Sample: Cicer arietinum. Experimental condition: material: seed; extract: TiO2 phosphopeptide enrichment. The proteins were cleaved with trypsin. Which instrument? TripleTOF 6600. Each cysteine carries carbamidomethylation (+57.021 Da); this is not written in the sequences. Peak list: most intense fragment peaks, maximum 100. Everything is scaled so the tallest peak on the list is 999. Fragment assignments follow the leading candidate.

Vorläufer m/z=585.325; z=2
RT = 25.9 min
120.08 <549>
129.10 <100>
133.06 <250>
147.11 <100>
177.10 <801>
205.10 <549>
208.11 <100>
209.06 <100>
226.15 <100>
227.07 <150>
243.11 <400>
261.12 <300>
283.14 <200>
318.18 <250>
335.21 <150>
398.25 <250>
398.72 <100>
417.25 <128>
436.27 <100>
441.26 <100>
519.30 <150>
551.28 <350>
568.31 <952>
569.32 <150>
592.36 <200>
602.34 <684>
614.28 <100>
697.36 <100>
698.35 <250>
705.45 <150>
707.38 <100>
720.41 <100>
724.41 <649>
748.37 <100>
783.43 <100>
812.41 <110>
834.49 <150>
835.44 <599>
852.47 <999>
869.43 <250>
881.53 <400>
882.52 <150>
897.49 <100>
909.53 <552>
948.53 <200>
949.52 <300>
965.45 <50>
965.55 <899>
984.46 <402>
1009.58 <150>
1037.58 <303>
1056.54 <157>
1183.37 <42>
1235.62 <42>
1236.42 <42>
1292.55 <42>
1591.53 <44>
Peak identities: y1 at 133.06 | y2 at 261.12 | y5 at 568.31 | y6 at 724.41 | y7 at 852.47 | y8 at 965.55 | b2 at 205.10 | b3 at 318.18 | b5 at 602.34 | b7++ at 398.72 | b8 at 909.53 | b9 at 1037.58 | b9++ at 519.30 | y2-H2O at 243.11 | y5-NH3 at 551.28 | y6-NH3 at 707.38 | y7-NH3 at 835.44 | y8-NH3 at 948.53 | a2 at 177.10 | a8 at 881.53 | a9 at 1009.58 | int(LQR) at 398.25 | F immonium at 120.08
Call: GFLQRPPLQN
Confidence in the match: firm
Modified residues: none | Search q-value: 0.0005 | Protein match: Cinnamoyl-CoA reductase 2 (LOC101512665, A0A1S2XDT6) | Residues: 324-333 | Measured neutral mass: 1168.635 Da | Residues whose order the peaks leave open: G1-F2